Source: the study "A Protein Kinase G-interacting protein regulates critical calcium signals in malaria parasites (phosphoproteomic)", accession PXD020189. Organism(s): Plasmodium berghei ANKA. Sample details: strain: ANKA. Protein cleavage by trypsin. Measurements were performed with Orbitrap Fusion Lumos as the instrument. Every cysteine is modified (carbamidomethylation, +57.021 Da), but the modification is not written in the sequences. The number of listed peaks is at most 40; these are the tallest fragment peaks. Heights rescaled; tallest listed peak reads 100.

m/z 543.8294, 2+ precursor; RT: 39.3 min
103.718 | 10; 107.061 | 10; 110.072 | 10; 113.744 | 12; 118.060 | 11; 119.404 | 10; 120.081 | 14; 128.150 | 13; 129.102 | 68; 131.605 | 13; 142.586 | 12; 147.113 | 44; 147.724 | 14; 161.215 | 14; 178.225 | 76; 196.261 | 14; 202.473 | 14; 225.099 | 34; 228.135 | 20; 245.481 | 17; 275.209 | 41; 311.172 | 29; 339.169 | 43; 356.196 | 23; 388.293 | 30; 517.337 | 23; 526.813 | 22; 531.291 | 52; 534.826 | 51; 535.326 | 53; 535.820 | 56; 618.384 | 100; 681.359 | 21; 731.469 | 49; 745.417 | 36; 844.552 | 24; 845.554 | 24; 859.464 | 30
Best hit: QNIITEIKK 99%
Modified residues: none
Precursor mass error: -0.2 ppm
Intensity explained: 57%
Bonds covered: 7 of 8
Protein's organism: Plasmodium berghei
Order taken from the database: Q1-N2
Peak labels:
103.718 | 10 = ?; 107.061 | 10 = ?; 110.072 | 10 = ?; 113.744 | 12 = ?; 118.060 | 11 = ?; 119.404 | 10 = ?; 120.081 | 14 = ?; 128.150 | 13 = ?; 129.102 | 68 = y_1-H2O; 131.605 | 13 = ?; 142.586 | 12 = ?; 147.113 | 44 = y_1; 147.724 | 14 = ?; 161.215 | 14 = ?; 178.225 | 76 = ?; 196.261 | 14 = ?; 202.473 | 14 = ?; 225.099 | 34 = b_2-H2O; 228.135 | 20 = internal NI; 245.481 | 17 = ?; 275.209 | 41 = y_2; 311.172 | 29 = ?; 339.169 | 43 = b_3-NH3; 356.196 | 23 = b_3; 388.293 | 30 = y_3; 517.337 | 23 = y_4; 526.813 | 22 = ?; 531.291 | 52 = ?; 534.826 | 51 = precursor-H2O^2; 535.326 | 53 = precursor-H2O^2 iso1; 535.820 | 56 = ?; 618.384 | 100 = y_5; 681.359 | 21 = b_6-H2O; 731.469 | 49 = y_6; 745.417 | 36 = ?; 844.552 | 24 = y_7; 845.554 | 24 = y_7 iso1; 859.464 | 30 = ?